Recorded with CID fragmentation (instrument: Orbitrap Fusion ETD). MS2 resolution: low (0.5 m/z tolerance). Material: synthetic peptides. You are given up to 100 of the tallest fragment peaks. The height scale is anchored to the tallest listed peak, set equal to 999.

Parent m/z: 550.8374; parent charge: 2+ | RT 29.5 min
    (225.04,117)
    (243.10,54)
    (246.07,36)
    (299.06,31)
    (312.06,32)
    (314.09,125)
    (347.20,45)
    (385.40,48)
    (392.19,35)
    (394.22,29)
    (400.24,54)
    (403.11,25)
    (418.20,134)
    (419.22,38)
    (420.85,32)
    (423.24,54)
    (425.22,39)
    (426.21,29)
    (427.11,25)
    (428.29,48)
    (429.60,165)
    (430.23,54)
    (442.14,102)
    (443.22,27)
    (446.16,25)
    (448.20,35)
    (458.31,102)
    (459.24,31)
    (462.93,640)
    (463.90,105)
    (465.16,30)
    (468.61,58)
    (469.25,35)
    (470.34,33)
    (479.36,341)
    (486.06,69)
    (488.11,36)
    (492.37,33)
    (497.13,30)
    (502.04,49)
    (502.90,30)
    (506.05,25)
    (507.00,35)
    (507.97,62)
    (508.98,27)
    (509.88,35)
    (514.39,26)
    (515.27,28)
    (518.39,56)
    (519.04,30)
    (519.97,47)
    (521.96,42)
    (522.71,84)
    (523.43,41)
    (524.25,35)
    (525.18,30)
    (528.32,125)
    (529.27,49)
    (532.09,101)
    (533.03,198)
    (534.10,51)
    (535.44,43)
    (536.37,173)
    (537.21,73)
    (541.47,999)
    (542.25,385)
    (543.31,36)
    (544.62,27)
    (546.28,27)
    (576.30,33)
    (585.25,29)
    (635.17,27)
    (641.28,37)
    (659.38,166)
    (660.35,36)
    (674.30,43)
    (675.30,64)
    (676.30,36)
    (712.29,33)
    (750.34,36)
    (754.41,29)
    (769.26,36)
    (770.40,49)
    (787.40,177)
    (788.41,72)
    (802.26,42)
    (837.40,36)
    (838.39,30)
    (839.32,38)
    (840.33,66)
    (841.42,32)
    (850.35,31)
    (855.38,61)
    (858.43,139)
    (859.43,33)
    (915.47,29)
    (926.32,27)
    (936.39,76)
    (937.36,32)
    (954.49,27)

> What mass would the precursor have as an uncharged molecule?
Evaluating 2 × (m/z − 1.00728) gives 1099.660 Da.

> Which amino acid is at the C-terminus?
Lysine, K.

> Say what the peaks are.
246.07 y2, 347.20 y3, 418.20 y4, 546.28 y5, 659.38 y6, 787.40 y7, 858.43 y8, 429.60 y8^2, 479.36 y9^2, 243.10 b2, 314.09 b3, 442.14 b4, 754.41 b7, 855.38 b8, 954.49 b9, 528.32 y5-18, 770.40 y7-17, 225.04 b2-18, 425.22 b4-17, 837.40 b8-18, 541.47 precursor-18^2, 419.22 y4 13C, 443.22 b4 13C, 660.35 y6 13C, 788.41 y7 13C, 859.43 y8 13C

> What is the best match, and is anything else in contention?
(ac)-TVAQIKATVK
Estimated confidence: fairly confident

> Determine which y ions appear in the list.
y2, y3, y4, y5, y6, y7, y8 and y9.

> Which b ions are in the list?
b2, b3, b4, b7, b8 and b9.

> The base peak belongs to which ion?
mz=541.47; ion=precursor-18^2; description=the whole peptide after loss of water

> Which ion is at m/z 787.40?
The ion observed at m/z 787.40 is y7. It represents the last 7 residues (QIKATVK), charge 1+.